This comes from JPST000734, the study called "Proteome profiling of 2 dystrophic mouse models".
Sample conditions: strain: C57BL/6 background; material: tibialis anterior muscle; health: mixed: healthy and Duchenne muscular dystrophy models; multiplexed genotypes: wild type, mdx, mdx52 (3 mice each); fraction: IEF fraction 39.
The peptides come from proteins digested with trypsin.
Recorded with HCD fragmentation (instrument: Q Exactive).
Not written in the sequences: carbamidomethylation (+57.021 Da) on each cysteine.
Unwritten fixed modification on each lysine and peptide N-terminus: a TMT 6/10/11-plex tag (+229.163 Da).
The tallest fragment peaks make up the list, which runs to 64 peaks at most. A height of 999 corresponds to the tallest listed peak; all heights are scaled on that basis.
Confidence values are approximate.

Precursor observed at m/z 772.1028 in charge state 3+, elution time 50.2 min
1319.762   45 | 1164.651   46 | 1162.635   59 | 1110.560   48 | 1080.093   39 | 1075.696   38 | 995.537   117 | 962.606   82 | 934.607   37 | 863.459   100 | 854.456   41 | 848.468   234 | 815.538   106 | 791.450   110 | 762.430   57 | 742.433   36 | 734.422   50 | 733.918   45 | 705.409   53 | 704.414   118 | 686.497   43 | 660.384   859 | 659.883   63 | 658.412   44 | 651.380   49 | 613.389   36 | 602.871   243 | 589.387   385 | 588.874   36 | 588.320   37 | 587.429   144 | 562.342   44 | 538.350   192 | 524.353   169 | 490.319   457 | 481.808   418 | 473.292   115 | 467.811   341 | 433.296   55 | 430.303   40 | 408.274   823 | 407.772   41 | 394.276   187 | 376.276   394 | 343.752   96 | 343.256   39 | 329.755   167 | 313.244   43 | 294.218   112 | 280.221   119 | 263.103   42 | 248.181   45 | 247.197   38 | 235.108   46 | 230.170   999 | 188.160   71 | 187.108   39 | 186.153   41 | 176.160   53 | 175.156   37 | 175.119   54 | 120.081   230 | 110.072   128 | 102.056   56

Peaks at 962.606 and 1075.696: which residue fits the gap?
Between the peaks lies a gap of 113.090, matching leucine or isoleucine (L/I), for which the residue mass is 113.084.

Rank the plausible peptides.
1) KVEFLEDFGSDVNK [99%]

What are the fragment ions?
230.170 -> cleaved tag | 660.384 -> b7^2 | 408.274 -> b3^2 | 490.319 -> y2 | 481.808 -> b4^2 | 376.276 -> y1 | 589.387 -> y3 | 602.871 -> b6^2 | 848.468 -> y6 | 120.081 -> immonium F | 538.350 -> b5^2 | 587.429 -> b1 | 704.414 -> y4 | 995.537 -> y7 | 473.292 -> y2-NH3 | 294.218 -> b1^2 | 791.450 -> y5 | 815.538 -> b3 | 863.459 -> b11^2 | 343.752 -> b2^2 | 962.606 -> b4 | 762.430 -> b9^2 | 102.056 -> immonium E | 734.422 -> b8^2 13C | 651.380 -> b7-H2O^2 | 1110.560 -> y8 | 235.108 -> int(DF-CO) | 1319.762 -> b7 | 733.918 -> b8^2 | 686.497 -> b2 | 263.103 -> int(DF) | 854.456 -> b11-H2O^2 | 1075.696 -> b5 | 934.607 -> a4